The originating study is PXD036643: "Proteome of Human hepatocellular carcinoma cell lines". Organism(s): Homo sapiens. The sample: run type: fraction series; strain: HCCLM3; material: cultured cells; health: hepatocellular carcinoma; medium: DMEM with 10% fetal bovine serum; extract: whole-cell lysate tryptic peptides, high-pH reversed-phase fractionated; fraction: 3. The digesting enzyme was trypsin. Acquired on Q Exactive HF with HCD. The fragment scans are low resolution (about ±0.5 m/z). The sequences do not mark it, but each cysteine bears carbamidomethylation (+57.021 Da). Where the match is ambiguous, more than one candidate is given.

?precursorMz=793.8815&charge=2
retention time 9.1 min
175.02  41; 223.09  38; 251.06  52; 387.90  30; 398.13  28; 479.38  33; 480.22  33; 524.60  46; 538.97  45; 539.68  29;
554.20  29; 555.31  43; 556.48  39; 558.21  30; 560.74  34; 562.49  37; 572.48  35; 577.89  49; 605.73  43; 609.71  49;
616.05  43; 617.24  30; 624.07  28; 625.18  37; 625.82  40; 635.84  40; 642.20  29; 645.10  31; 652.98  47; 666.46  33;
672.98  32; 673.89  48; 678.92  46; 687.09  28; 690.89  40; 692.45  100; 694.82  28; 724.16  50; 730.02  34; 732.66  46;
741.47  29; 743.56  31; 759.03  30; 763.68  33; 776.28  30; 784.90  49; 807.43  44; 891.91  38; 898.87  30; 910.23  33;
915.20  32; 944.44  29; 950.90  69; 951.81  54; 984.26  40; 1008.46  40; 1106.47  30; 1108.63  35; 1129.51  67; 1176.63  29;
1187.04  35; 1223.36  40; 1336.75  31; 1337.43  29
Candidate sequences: {"HLTQYHDHHKDR": "very high, 99%"}
PTMs: none
Molecular formula: C68H99N25O20
Precursor error: -0.9 ppm
Matched intensity: 18%
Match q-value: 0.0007
Stretches of unproven order: H1-L2, T3-Q4, H9-D11
Peak identities:
175.02,y1
223.09,a2
251.06,b2
554.20,y8^2+
555.31,y4
692.45,y5
784.90,precursor-H2O^2+
807.43,y6
944.44,y7
1336.75,y10